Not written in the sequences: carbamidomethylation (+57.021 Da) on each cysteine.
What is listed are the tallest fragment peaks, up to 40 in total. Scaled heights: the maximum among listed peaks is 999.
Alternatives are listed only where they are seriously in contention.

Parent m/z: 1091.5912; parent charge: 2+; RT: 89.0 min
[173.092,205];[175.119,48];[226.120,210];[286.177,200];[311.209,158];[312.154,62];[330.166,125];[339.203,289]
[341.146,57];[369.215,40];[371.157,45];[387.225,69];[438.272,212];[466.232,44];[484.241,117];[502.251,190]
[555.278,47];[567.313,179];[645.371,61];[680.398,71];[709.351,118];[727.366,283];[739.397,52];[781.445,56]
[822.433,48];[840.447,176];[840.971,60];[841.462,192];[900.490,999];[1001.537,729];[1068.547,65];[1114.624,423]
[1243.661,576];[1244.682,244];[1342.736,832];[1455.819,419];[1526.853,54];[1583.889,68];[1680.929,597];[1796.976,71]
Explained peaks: 175.119 y1; 645.371 y6; 900.490 y9; 1001.537 y10; 1114.624 y11; 1243.661 y12; 1342.736 y13; 1455.819 y14; 1526.853 y15; 1583.889 y16; 1680.929 y17; 840.971 y17(2+); 173.092 b2; 286.177 b3; 387.225 b4; 502.251 b5; 727.366 b8; 840.447 b9; 369.215 b4-H2O; 484.241 b5-H2O; 709.351 b8-H2O; 822.433 b9-H2O; 226.120 internal PGA; 312.154 internal LTD-H2O; 330.166 internal LTD; 339.203 internal PGAI; 341.146 internal DPGA; 371.157 internal TDPG; 438.272 internal PGAIV; 567.313 internal PGAIVE
Sequence: TALTDPGAIVEITPSAGIQTAR (confidence 99%)
Elemental formula: C94H160N26O33
Calculated mass: 2181.1641 Da
Backbone bonds with an ion: 14 of 21
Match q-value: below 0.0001
Protein's organism: Paracoccus denitrificans
Neutral mass: 2181.168 Da

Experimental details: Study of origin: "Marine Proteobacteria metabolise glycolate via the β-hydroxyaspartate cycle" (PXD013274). Sample species: Paracoccus denitrificans PD1222. Recorded for this sample: strain: PD1222; material: cells; time: mid-exponential phase; extract: SDS lysate, tryptic peptides (SP3). The digesting enzyme was trypsin. The experiment used Q Exactive as its mass spectrometer.